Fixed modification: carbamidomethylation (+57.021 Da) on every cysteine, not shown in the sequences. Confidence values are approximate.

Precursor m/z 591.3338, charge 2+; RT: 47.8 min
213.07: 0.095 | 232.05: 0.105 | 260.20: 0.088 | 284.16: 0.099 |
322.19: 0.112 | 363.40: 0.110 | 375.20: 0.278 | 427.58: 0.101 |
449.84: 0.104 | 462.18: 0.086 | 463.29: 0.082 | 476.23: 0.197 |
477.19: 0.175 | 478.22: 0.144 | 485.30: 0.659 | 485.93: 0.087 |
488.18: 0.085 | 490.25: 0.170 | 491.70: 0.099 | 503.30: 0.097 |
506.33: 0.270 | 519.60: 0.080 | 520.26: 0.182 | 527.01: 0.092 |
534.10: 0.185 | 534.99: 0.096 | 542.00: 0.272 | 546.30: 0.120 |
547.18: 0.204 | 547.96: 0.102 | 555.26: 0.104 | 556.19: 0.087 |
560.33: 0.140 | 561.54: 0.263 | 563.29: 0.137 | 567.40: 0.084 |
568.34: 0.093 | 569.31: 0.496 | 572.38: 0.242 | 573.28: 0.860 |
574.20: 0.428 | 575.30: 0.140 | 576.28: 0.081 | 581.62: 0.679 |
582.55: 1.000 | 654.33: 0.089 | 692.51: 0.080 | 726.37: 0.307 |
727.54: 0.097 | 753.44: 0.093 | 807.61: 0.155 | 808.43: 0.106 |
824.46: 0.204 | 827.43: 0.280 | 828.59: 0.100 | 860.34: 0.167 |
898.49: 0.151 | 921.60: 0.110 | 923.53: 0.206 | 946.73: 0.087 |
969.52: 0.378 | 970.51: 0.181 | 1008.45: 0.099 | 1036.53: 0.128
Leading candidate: VIAATHVDLSR (near certain, 99%)
Molecular formula: C51H88N16O16
Monoisotopic mass: 1180.6564 Da
Share of listed intensity explained: 34%
Backbone bonds with an ion: 7 of 10
Protein: DNA-binding reponse regulator HsfA (hsfA, Q1D1F9)
Protein positions: 284-294
Species: Myxococcus xanthus
Neutral mass: 1180.653 Da
Assigned peaks: 375.20 (y3), 490.25 (y4), 726.37 (y6), 827.43 (y7), 898.49 (y8), 449.84 (y8(2+)), 969.52 (y9), 485.30 (y9(2+)), 542.00 (y10(2+)), 213.07 (b2), 284.16 (b3), 692.51 (b7), 582.55 (p-H2O(2+)), 727.54 (y6 iso1), 828.59 (y7 iso1), 970.51 (y9 iso1)

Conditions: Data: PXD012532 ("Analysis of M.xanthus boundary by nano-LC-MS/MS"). Sample organism: Myxococcus xanthus DK 1622. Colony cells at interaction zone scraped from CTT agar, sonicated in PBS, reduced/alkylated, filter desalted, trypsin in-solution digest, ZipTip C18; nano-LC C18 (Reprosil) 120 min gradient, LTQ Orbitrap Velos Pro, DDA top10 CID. Recorded for this sample: strain: DK1622; material: colony cells from interaction zone; medium: CTT agar (1.5%); pairing: wild type with wild type (non-boundary); genotype: wild type. Cleavage enzyme: trypsin. The peptide ions were fragmented by CID; the mass spectrometer was LTQ Orbitrap Velos. The fragment scans are low resolution (about ±0.5 m/z).